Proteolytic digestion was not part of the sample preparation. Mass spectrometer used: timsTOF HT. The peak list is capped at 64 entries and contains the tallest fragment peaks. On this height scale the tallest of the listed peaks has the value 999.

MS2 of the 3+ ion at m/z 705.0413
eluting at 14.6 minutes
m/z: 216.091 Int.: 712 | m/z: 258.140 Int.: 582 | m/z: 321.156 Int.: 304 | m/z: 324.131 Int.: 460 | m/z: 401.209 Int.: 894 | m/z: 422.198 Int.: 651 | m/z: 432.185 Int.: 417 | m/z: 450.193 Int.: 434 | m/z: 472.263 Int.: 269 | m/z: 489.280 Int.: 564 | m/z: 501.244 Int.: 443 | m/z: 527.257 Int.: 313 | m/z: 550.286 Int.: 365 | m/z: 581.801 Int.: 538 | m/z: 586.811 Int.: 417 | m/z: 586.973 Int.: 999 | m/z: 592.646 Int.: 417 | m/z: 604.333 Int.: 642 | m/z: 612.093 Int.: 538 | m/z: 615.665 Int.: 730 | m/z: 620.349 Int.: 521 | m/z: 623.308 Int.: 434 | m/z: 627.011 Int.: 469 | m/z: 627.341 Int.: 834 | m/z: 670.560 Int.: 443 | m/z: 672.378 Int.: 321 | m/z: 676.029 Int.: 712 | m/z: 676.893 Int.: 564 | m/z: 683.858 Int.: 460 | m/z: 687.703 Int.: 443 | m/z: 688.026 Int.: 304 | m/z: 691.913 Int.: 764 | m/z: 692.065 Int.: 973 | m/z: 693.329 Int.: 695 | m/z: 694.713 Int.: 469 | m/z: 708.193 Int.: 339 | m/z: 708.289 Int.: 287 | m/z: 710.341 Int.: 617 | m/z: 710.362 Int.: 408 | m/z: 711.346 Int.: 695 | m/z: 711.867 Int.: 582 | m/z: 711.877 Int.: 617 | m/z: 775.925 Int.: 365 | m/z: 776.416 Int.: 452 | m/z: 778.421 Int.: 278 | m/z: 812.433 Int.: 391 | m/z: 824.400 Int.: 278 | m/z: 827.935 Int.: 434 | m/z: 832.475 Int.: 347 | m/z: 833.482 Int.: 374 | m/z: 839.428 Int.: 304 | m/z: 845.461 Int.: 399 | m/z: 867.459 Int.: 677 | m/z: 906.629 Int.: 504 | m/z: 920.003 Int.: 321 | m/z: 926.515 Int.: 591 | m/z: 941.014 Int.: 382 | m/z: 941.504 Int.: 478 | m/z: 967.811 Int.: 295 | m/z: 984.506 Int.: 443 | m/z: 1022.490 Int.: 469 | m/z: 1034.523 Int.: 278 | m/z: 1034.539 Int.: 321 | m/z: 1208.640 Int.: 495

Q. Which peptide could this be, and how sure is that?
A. SFSQLKSQGAQLKSYGQQK
Assignment confidence: near certain, 99%

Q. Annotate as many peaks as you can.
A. y2-NH3 at 258.14, b4-H2O at 432.19, b4 at 450.19, b11^2 at 581.80, y11^2 at 604.33, y5 at 623.31, y17^3 at 627.01, y17^3 M+1 at 627.34, y18^3 at 676.03, y6-NH3 at 693.33, y6 at 710.34, y13^2 at 711.87, y14^2 at 775.93, b7 at 778.42, y15^2 at 832.48, b10 at 1034.52